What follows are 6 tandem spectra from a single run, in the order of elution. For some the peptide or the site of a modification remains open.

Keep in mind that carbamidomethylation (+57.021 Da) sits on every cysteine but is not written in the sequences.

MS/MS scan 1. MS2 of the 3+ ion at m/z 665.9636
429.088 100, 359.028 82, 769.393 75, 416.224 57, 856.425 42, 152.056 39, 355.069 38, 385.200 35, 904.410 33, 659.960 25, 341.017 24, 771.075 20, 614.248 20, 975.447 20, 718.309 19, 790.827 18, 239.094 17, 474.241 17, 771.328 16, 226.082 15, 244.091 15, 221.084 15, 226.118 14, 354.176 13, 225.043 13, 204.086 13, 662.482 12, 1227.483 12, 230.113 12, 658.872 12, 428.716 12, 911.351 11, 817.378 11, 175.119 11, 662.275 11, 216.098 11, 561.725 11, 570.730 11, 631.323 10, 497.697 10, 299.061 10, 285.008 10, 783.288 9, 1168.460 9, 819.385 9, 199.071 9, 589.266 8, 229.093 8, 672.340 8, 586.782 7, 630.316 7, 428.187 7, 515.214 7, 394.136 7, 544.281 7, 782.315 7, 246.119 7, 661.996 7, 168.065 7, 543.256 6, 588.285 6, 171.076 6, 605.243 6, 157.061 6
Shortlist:
#1 AQHN[+0.9840]DSEQTQSPQQPGSR - 0.75
#2 AQ[+0.9840]HNDSEQTQSPQQPGSR - 0.10
The fragments leave the site open.
Peaks accounted for, assuming the first:
429.088 100 ?, 359.028 82 ?, 769.393 75 y7, 416.224 57 y4, 856.425 42 y8, 152.056 39 ?, 355.069 38 ?, 385.200 35 y7²⁺, 904.410 33 ?, 659.960 25 p-H2O³⁺, 341.017 24 ?, 771.075 20 ?, 614.248 20 b11²⁺, 975.447 20 ?, 718.309 19 ?, 790.827 18 b14²⁺, 239.094 17 ?, 474.241 17 ?, 771.328 16 ?, 226.082 15 ?, 244.091 15 ?, 221.084 15 ?, 226.118 14 ?, 354.176 13 int(PQQ), 225.043 13 ?, 204.086 13 ?, 662.482 12 ?, 1227.483 12 b11, 230.113 12 ?, 658.872 12 ?, 428.716 12 y8²⁺, 911.351 11 b8, 817.378 11 ?, 175.119 11 y1, 662.275 11 ?, 216.098 11 ?, 561.725 11 b10-H2O²⁺, 570.730 11 b10²⁺, 631.323 10 ?, 497.697 10 b9-H2O²⁺, 299.061 10 ?, 285.008 10 ?, 783.288 9 b7, 1168.460 9 ?, 819.385 9 ?, 199.071 9 ?, 589.266 8 ?, 229.093 8 ?, 672.340 8 y6, 586.782 7 ?, 630.316 7 ?, 428.187 7 ?, 515.214 7 ?, 394.136 7 ?, 544.281 7 y5, 782.315 7 b14-NH3²⁺, 246.119 7 ?, 661.996 7 ?, 168.065 7 ?, 543.256 6 ?, 588.285 6 ?, 171.076 6 ?, 605.243 6 b11-H2O²⁺, 157.061 6 ?

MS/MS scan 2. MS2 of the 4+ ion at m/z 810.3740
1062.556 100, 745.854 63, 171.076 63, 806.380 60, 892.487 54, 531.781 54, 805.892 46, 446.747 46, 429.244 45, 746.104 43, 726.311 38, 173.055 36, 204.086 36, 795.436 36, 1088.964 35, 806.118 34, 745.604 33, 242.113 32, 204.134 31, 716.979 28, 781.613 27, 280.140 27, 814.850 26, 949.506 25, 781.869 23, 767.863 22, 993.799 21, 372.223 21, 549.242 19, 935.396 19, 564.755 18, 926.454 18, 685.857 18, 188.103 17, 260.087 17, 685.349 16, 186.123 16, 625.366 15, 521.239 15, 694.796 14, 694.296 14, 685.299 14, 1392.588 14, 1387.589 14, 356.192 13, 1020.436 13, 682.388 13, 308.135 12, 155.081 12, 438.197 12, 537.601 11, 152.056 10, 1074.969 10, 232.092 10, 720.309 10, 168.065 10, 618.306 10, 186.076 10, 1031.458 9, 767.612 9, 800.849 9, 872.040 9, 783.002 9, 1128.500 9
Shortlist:
#1 DGSP[+15.9949]GGKGDRGENGSP[+15.9949]GAP[+15.9949]GAP[+15.9949]GHP[+15.9949]GPP[+15.9949]GPVGPAGK - 0.35
Peaks accounted for:
1062.556 100 y12, 745.854 63 y33⁴⁺ isotope, 171.076 63 int(P[+15.9949]G), 806.380 60 ?, 892.487 54 y10, 531.781 54 y12²⁺, 805.892 46 y18²⁺, 446.747 46 y10²⁺, 429.244 45 y5, 746.104 43 y33⁴⁺ 2nd isotope, 726.311 38 b24³⁺, 173.055 36 b2, 204.086 36 ?, 795.436 36 y9, 1088.964 35 b24²⁺, 806.118 34 p-NH3⁴⁺, 745.604 33 y33⁴⁺, 242.113 32 int(P[+15.9949]GA), 204.134 31 y2, 716.979 28 ?, 781.613 27 y35⁴⁺, 280.140 27 ?, 814.850 26 b18²⁺, 949.506 25 y11, 781.869 23 y35⁴⁺ isotope, 767.863 22 ?, 993.799 21 y33³⁺, 372.223 21 y4, 549.242 19 int(P[+15.9949]GAP[+15.9949]GH), 935.396 19 b21²⁺, 564.755 18 ?, 926.454 18 y21²⁺, 685.857 18 ?, 188.103 17 ?, 260.087 17 b3, 685.349 16 y15²⁺, 186.123 16 y2-H2O, 625.366 15 y7, 521.239 15 ?, 694.796 14 b15²⁺ isotope, 694.296 14 b15²⁺, 685.299 14 ?, 1392.588 14 ?, 1387.589 14 b15, 356.192 13 int(P[+15.9949]GGK), 1020.436 13 b23²⁺, 682.388 13 y8, 308.135 12 int(P[+15.9949]GH), 155.081 12 int(GP), 438.197 12 int(P[+15.9949]GPP[+15.9949]G), 537.601 11 y18³⁺, 152.056 10 ?, 1074.969 10 ?, 232.092 10 a3, 720.309 10 ?, 168.065 10 ?, 618.306 10 ?, 186.076 10 ?, 1031.458 9 b35³⁺, 767.612 9 ?, 800.849 9 ?, 872.040 9 b29³⁺, 783.002 9 b26³⁺, 1128.500 9 ?

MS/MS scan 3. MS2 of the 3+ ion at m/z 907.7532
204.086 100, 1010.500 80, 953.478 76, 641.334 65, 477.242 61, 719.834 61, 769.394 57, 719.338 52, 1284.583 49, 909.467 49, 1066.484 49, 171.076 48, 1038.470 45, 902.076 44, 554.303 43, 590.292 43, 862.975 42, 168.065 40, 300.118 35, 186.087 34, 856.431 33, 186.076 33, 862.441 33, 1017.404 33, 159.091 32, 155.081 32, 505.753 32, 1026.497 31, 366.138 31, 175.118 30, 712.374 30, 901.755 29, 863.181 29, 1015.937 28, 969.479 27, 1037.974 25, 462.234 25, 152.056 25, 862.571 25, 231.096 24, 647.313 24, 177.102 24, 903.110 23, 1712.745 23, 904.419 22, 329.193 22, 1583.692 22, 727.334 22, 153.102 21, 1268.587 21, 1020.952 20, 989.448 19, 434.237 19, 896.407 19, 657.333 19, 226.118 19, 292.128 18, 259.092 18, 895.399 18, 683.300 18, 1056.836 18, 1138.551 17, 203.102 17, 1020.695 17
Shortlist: none found

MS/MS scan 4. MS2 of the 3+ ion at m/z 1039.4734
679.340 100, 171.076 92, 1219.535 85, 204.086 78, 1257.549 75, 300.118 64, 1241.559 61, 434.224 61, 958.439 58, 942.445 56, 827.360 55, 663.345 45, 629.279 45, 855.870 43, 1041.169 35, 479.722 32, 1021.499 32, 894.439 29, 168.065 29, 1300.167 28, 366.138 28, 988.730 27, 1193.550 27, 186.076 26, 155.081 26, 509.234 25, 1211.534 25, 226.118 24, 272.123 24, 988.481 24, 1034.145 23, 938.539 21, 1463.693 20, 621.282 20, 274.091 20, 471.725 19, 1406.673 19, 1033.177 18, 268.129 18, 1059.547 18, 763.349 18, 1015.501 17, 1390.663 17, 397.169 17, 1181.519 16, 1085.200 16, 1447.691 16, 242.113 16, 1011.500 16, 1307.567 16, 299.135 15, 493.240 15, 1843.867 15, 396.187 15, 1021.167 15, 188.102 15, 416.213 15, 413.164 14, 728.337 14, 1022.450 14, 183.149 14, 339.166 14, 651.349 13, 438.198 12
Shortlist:
#1 GLP[+15.9949]GPP[+15.9949]GAP[+15.9949]GPQGFQGPP[+15.9949]GEP[+15.9949]GEP[+15.9949]GASGPM[+15.9949]GPR - 0.30
Peaks accounted for:
679.340 100 b8, 171.076 92 ?, 1219.535 85 y25²⁺, 204.086 78 ?, 1257.549 75 y13, 300.118 64 int(P[+15.9949]GE), 1241.559 61 ?, 434.224 61 ?, 958.439 58 y10, 942.445 56 ?, 827.360 55 y17²⁺, 663.345 45 ?, 629.279 45 y13²⁺, 855.870 43 y18²⁺, 1041.169 35 ?, 479.722 32 y10²⁺, 1021.499 32 ?, 894.439 29 y10-CH4SO, 168.065 29 ?, 1300.167 28 ?, 366.138 28 ?, 988.730 27 ?, 1193.550 27 y13-CH4SO, 186.076 26 ?, 155.081 26 ?, 509.234 25 int(P[+15.9949]GPP[+15.9949]GA), 1211.534 25 ?, 226.118 24 ?, 272.123 24 ?, 988.481 24 ?, 1034.145 23 ?, 938.539 21 ?, 1463.693 20 b16, 621.282 20 ?, 274.091 20 ?, 471.725 19 ?, 1406.673 19 b15, 1033.177 18 ?, 268.129 18 int(P[+15.9949]GP), 1059.547 18 ?, 763.349 18 ?, 1015.501 17 ?, 1390.663 17 ?, 397.169 17 int(PP[+15.9949]GE), 1181.519 16 ?, 1085.200 16 ?, 1447.691 16 ?, 242.113 16 int(P[+15.9949]GA), 1011.500 16 ?, 1307.567 16 ?, 299.135 15 int(GAP[+15.9949]G), 493.240 15 ?, 1843.867 15 ?, 396.187 15 int(P[+15.9949]GPQ), 1021.167 15 ?, 188.102 15 ?, 416.213 15 ?, 413.164 14 int(P[+15.9949]GEP[+15.9949]), 728.337 14 ?, 1022.450 14 ?, 183.149 14 ?, 339.166 14 int(PP[+15.9949]GA), 651.349 13 a8, 438.198 12 int(P[+15.9949]GPP[+15.9949]G)

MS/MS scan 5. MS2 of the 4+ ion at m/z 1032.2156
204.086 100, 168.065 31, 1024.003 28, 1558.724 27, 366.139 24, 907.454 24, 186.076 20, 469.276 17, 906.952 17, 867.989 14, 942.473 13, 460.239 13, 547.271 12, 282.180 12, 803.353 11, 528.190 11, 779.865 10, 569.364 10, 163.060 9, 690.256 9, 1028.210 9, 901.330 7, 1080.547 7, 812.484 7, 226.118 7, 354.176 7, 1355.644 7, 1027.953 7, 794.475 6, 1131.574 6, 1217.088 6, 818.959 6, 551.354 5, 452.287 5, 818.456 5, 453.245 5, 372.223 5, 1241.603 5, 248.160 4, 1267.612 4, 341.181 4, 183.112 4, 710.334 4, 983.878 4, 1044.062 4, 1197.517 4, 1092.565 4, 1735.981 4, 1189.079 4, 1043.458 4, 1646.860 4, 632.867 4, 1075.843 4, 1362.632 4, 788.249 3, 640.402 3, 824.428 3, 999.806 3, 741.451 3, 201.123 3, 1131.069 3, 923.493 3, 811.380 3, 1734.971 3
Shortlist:
#1 AY[+79.9663]SQEEITQGFEETGDTLYAPYSTHFQLQNQPPQK - 0.50
#2 AYS[+79.9663]QEEITQGFEETGDTLYAPYSTHFQLQNQPPQK - 0.35
The fragments leave the site open.
Peaks accounted for, assuming the first:
204.086 100 ?, 168.065 31 ?, 1024.003 28 y17²⁺, 1558.724 27 ?, 366.139 24 ?, 907.454 24 y15²⁺ isotope, 186.076 20 ?, 469.276 17 y4, 906.952 17 y15²⁺, 867.989 14 ?, 942.473 13 y16²⁺, 460.239 13 ?, 547.271 12 ?, 282.180 12 ?, 803.353 11 ?, 528.190 11 ?, 779.865 10 ?, 569.364 10 ?, 163.060 9 ?, 690.256 9 ?, 1028.210 9 p-NH3⁴⁺ isotope, 901.330 7 b7, 1080.547 7 y18²⁺, 812.484 7 ?, 226.118 7 ?, 354.176 7 ?, 1355.644 7 ?, 1027.953 7 p-NH3⁴⁺, 794.475 6 ?, 1131.574 6 y19²⁺ isotope, 1217.088 6 y21²⁺, 818.959 6 ?, 551.354 5 ?, 452.287 5 ?, 818.456 5 ?, 453.245 5 ?, 372.223 5 y3, 1241.603 5 ?, 248.160 4 ?, 1267.612 4 y22²⁺, 341.181 4 ?, 183.112 4 ?, 710.334 4 ?, 983.878 4 ?, 1044.062 4 ?, 1197.517 4 ?, 1092.565 4 ?, 1735.981 4 ?, 1189.079 4 ?, 1043.458 4 ?, 1646.860 4 ?, 632.867 4 ?, 1075.843 4 y28³⁺, 1362.632 4 ?, 788.249 3 b6, 640.402 3 ?, 824.428 3 ?, 999.806 3 ?, 741.451 3 ?, 201.123 3 ?, 1131.069 3 y19²⁺, 923.493 3 ?, 811.380 3 ?, 1734.971 3 ?

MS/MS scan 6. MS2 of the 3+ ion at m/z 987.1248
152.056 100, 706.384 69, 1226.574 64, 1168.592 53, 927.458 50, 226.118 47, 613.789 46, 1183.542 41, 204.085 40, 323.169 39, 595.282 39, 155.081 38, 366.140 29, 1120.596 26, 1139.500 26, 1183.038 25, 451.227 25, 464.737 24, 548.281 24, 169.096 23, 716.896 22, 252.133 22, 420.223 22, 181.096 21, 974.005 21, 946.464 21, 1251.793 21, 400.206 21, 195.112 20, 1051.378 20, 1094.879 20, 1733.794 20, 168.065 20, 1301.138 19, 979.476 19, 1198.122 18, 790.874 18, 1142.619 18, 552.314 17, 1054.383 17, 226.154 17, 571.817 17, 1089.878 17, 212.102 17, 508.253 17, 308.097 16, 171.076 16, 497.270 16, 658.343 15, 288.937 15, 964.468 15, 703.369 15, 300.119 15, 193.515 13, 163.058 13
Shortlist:
#1 GPP[+15.9949]GAAGAP[+15.9949]GPQGFQGPAGEP[+15.9949]GEP[+15.9949]GQTGPAGAR - 0.30
Peaks accounted for:
152.056 100 ?, 706.384 69 ?, 1226.574 64 y13, 1168.592 53 ?, 927.458 50 y10, 226.118 47 int(GPA), 613.789 46 y13²⁺, 1183.542 41 y25²⁺ isotope, 204.085 40 ?, 323.169 39 ?, 595.282 39 b8, 155.081 38 b2, 366.140 29 ?, 1120.596 26 ?, 1139.500 26 ?, 1183.038 25 y25²⁺, 451.227 25 ?, 464.737 24 ?, 548.281 24 ?, 169.096 23 ?, 716.896 22 ?, 252.133 22 ?, 420.223 22 ?, 181.096 21 ?, 974.005 21 ?, 946.464 21 ?, 1251.793 21 ?, 400.206 21 ?, 195.112 20 ?, 1051.378 20 ?, 1094.879 20 ?, 1733.794 20 b20, 168.065 20 ?, 1301.138 19 ?, 979.476 19 ?, 1198.122 18 ?, 790.874 18 y17²⁺, 1142.619 18 ?, 552.314 17 ?, 1054.383 17 ?, 226.154 17 ?, 571.817 17 ?, 1089.878 17 ?, 212.102 17 ?, 508.253 17 ?, 308.097 16 ?, 171.076 16 ?, 497.270 16 ?, 658.343 15 ?, 288.937 15 ?, 964.468 15 ?, 703.369 15 ?, 300.119 15 int(GEP[+15.9949]), 193.515 13 ?, 163.058 13 ?

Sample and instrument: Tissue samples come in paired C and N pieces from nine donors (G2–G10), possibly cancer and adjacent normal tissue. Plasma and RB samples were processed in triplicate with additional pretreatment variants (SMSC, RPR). Enzyme: trypsin. Fragmentation by HCD.